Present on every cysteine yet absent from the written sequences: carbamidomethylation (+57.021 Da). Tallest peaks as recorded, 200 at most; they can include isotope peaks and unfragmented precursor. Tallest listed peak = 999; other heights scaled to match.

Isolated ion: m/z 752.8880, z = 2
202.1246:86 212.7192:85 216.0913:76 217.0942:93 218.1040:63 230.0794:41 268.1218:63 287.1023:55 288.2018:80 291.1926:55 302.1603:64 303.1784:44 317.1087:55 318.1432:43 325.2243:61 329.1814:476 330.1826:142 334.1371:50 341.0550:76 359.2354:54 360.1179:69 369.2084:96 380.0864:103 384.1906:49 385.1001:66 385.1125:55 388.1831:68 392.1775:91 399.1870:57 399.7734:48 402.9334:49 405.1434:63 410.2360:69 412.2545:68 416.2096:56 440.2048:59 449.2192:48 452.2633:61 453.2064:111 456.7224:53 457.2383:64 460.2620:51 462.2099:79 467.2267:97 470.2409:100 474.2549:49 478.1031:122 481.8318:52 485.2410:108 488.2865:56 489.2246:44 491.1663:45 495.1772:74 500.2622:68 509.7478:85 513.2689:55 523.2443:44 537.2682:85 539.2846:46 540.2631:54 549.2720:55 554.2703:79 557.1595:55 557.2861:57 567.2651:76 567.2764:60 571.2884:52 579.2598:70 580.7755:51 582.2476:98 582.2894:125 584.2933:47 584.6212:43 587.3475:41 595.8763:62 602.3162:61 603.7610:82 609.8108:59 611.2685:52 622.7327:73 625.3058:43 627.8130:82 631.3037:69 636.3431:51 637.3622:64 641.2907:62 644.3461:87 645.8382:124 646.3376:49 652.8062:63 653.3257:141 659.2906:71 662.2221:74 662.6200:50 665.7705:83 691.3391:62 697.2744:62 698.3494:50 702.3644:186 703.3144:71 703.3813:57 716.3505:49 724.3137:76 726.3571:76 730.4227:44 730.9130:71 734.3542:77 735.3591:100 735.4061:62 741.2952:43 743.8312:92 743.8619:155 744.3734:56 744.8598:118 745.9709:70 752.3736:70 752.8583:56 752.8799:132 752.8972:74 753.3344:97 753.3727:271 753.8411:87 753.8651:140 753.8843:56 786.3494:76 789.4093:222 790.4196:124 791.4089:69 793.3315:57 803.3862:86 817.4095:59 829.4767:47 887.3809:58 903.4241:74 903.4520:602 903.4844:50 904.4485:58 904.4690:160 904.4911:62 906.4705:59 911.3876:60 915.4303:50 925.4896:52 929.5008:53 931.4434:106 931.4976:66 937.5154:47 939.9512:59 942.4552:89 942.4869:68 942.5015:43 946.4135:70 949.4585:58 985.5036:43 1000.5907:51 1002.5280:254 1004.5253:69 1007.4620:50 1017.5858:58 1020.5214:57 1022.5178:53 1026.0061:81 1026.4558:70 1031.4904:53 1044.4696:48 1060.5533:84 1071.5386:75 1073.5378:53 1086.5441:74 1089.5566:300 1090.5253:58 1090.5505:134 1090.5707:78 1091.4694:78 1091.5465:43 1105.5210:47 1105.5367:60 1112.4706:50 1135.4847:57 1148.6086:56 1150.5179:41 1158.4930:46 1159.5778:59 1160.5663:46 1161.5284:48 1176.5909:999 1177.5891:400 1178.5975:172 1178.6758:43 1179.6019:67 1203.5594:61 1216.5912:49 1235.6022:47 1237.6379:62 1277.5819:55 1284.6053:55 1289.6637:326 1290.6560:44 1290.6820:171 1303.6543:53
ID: SQISSVNSDVEALR (0.99)
Chemical formula: C61H105N19O25 | Monoisotopic mass: 1503.7529 Da | Mass error: +5.7 ppm | Cleavages seen: 11 of 13 | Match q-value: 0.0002 | Protein: Myosin phosphatase Rho-interacting protein (MPRIP, Q6WCQ1) | Species: Homo sapiens | Measured neutral mass: 1503.761 Da
Fragment assignments: y2 (288.20); internal NSD (317.11); b3 (329.18); b3 isotope (330.18); y3 (359.24); internal SSVN (388.18); b4-NH3 (399.19); b4 (416.21); b5-H2O (485.24); y4 (488.29); b6-H2O (584.29); y5 (587.35); b6 (602.32); y12-H2O^2+ (636.34); b7-H2O (698.35); y6 (702.36); b7 (716.35); precursor-NH3^2+ (744.37); precursor^2+ (752.88); b8-NH3 (786.35); y7 (789.41); y7 isotope (790.42); b8 (803.39); y8 (903.45); y8 isotope (904.45); y9-NH3 (985.50); y9 (1002.53); y10-H2O (1071.54); y10 (1089.56); y10 isotope (1090.55); y10 2nd isotope (1091.55); y11-NH3 (1159.58); y11 (1176.59); y11 isotope (1177.59); y11 2nd isotope (1178.60); y11 3rd isotope (1179.60); y12 (1289.66); y12 isotope (1290.66)

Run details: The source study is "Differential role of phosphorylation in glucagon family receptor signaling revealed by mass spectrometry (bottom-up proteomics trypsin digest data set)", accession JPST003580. The sample is from Homo sapiens. Sample details: strain: FreeStyle 293-F; material: cells; treatment: glucagon (1-29); dose: 1 µM; time: 10 min. Proteolysis: trypsin.